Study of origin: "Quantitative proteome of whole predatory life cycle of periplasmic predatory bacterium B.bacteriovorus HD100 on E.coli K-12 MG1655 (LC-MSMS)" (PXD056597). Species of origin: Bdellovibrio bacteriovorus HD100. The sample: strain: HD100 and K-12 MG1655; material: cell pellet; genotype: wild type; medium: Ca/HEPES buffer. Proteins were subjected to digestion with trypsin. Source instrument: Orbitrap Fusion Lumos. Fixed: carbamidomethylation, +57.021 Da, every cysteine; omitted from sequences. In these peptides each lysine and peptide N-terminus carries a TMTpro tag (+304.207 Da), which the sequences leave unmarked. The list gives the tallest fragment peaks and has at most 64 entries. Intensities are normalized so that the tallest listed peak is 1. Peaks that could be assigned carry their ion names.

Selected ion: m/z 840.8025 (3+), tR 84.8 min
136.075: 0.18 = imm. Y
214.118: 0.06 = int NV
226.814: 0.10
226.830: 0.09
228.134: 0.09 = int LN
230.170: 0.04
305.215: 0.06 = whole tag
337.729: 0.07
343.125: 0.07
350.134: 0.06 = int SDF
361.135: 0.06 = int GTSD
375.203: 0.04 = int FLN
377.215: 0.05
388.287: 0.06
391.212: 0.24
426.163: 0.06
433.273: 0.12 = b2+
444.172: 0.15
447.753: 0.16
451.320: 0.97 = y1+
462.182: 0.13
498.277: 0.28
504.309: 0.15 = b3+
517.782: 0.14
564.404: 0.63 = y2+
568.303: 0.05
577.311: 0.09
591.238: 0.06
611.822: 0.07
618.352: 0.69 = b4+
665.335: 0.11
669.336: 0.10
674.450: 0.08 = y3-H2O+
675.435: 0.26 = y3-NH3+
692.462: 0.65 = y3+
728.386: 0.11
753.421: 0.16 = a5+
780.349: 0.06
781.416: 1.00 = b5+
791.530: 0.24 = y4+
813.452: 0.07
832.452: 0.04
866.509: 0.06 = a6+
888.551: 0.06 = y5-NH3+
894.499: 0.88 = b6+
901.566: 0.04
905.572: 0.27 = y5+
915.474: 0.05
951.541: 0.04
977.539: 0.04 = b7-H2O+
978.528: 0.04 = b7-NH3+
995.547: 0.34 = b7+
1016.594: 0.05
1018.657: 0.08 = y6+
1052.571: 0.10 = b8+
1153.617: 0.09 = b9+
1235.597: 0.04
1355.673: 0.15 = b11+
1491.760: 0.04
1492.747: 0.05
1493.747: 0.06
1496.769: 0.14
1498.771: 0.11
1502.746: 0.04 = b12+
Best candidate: GAANYITGTSDFLNVQIK
Confidence in the match: secure
PTMs: only the fixed ones; Theoretical neutral mass: 2519.3881 Da; Precursor error: -1.0 ppm; Share of listed intensity explained: 72%; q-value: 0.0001; Source protein: DUF1585 domain-containing protein (Bd2532, Q6MK78); Location: 64-81; Protein's organism: Bdellovibrio bacteriovorus; Precursor neutral mass: 2519.386 Da; Order not shown by the fragments: G1-A2, S10-D11